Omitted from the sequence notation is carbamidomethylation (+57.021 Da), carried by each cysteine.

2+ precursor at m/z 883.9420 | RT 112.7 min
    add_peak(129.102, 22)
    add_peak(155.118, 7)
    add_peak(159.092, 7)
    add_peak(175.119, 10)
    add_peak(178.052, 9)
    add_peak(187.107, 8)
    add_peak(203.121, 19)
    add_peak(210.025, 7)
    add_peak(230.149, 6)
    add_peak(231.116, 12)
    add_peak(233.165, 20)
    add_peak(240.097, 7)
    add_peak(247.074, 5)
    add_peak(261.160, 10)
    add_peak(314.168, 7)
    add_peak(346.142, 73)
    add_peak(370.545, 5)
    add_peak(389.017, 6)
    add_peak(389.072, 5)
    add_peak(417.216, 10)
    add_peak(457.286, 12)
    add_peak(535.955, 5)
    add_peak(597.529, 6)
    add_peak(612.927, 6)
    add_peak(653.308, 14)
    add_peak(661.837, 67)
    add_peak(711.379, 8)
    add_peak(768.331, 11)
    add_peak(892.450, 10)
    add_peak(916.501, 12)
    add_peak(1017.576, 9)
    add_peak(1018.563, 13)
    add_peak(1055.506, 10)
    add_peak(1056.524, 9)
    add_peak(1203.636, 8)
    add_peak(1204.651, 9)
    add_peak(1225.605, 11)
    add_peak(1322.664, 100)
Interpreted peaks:
y1 175.119
y7 892.450
y8 1055.506
y10 1225.605
y11 1322.664
y11^2 661.837
b2 231.116
b3 346.142
a2 203.121
internal-MD 247.074
imm W 159.092
Possible peptides: {"VMDVPGLYCSGWVKR": 0.99}
PTMs: only the fixed ones | Formula: C79H123N21O21S2 | Calculated mass: 1765.8644 Da | Precursor mass error: +2.9 ppm | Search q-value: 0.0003 | Taxon: Homo sapiens | Observed mass: 1765.869 Da

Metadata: Species listed for the study: Homo sapiens and Mus musculus. The protein sample was treated with trypsin for digestion. Run on Q Exactive.